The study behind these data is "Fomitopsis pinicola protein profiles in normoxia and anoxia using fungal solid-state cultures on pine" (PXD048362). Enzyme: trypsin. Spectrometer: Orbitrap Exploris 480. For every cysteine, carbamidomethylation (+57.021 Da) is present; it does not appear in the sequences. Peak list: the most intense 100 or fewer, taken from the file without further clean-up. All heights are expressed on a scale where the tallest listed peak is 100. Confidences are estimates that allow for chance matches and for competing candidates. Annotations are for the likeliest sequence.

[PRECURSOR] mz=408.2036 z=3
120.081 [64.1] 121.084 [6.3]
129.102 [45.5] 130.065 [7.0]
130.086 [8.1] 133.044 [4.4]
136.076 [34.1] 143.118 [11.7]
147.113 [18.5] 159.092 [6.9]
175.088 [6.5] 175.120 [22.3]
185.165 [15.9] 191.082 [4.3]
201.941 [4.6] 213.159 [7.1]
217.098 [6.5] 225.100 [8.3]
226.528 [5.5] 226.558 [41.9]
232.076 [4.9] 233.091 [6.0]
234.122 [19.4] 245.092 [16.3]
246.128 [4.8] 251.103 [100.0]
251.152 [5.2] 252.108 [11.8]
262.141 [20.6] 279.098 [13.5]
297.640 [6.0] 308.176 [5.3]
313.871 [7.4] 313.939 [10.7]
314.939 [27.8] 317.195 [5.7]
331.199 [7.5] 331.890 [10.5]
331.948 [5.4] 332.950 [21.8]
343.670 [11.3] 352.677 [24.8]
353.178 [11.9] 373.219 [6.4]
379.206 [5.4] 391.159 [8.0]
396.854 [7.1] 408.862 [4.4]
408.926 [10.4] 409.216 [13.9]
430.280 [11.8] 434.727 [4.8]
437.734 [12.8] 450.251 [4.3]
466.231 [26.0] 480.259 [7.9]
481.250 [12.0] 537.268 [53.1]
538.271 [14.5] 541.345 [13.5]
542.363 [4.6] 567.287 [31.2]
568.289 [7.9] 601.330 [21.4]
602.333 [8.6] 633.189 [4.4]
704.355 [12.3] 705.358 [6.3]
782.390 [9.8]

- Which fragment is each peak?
  120.081 F immonium, 121.084 F immonium isotope, 175.120 y1, 234.122 a2, 245.092 b2-NH3, 343.670 y6-H2O++, 352.677 y6++, 353.178 y6++ isotope, 379.206 y3, 437.734 y8++, 480.259 y4, 481.250 y9++, 567.287 y5, 568.289 y5 isotope, 704.355 y6, 705.358 y6 isotope

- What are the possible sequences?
  NFSGIHSTGFR
Match probability: 99%
Next best: -

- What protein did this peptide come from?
  ATP-dependent RNA helicase SUB2 (DAEQUDRAFT_728897, A0A165P1T7, Daedalea quercina), residues 52 to 62.

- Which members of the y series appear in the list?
  y1, y3, y4, y5, y6, y8 and y9.

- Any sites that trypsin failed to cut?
  Zero.

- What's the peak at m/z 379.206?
  m/z 379.206 represents y3, namely the last 3 residues (GFR), charge 1+.